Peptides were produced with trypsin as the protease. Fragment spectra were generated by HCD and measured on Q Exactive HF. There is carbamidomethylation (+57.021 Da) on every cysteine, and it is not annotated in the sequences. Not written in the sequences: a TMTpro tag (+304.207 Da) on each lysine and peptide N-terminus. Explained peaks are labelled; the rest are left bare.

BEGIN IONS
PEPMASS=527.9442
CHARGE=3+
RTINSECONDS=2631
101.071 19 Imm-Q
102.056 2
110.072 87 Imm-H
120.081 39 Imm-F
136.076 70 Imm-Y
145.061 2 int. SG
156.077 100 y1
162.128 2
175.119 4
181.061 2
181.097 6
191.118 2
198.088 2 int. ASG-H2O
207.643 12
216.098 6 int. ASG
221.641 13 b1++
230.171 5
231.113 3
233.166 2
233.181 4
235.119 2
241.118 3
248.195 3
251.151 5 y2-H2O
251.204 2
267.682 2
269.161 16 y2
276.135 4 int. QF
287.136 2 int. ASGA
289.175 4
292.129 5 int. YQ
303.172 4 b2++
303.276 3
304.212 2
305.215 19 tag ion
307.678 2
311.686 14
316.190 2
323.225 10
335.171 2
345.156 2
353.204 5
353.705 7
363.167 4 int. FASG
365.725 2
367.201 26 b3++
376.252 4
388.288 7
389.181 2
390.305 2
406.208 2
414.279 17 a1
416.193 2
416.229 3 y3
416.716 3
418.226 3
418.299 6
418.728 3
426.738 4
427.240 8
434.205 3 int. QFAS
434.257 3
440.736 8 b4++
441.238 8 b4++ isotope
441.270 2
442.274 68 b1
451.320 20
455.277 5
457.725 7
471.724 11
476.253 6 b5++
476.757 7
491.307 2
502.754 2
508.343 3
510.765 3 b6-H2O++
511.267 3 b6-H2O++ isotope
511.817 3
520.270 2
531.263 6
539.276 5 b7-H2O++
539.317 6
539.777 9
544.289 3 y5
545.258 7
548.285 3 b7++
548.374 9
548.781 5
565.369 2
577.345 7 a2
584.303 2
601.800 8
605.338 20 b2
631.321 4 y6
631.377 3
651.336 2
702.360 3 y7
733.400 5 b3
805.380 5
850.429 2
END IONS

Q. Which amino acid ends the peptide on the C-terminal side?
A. Histidine [H].

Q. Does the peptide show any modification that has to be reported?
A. No, nothing to report.

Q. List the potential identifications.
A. HYQFASGAFLH (prob. 99%)